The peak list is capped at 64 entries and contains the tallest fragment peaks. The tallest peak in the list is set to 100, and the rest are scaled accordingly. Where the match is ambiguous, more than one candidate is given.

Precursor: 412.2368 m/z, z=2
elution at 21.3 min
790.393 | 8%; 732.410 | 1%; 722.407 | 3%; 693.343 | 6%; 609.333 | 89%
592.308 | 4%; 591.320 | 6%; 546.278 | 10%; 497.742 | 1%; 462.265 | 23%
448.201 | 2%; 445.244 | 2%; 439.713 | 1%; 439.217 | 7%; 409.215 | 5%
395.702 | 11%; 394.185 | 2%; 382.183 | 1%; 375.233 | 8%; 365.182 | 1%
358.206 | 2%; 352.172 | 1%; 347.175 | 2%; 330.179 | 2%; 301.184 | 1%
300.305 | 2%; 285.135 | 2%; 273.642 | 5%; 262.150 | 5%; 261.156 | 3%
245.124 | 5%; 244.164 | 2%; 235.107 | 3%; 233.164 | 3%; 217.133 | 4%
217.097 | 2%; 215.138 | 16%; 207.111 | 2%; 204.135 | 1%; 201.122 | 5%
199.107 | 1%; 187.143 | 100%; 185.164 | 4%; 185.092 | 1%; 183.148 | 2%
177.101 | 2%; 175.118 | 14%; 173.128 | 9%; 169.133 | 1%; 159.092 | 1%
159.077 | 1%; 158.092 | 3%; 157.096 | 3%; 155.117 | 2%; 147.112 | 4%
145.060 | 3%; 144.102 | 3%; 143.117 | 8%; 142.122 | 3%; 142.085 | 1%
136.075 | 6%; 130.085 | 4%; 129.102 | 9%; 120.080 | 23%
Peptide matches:
1. TLFSLSR 99%
Modifications: none
Formula: C37H62N10O11
Calculated monoisotopic mass: 822.4600 Da
Precursor error: -1.1 ppm
Cleavages seen: 5 of 6
Measured neutral mass: 822.459 Da
Order not shown by the fragments: T1-L2
Annotated peaks: 187.143: a2, 609.333: y5, 120.080: immonium F, 462.265: y4, 215.138: b2, 175.118: y1, 173.128: SL-CO internal, 375.233: y3, 591.320: y5-H2O, 262.150: y2, 245.124: y2-NH3, 201.122: SL internal, 592.308: y5-NH3, 158.092: y1-NH3, 233.164: LF-CO internal, 235.107: FS internal, 261.156: LF internal, 358.206: y3-NH3, 207.111: FS-CO internal, 217.097: FS-H2O internal
Looks chimeric with: SGVLSPFHFSR [z=3] - 145.060: b2, 409.215: y3, 546.278: y4, 693.343: y5, 790.393: y6

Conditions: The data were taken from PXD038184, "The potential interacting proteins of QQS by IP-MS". Biological source: Arabidopsis thaliana. Recorded for this sample: material: anthers; time: flower stage 12-15; extract: immunoprecipitate. Digestion was done with trypsin. Acquired on LTQ with HCD.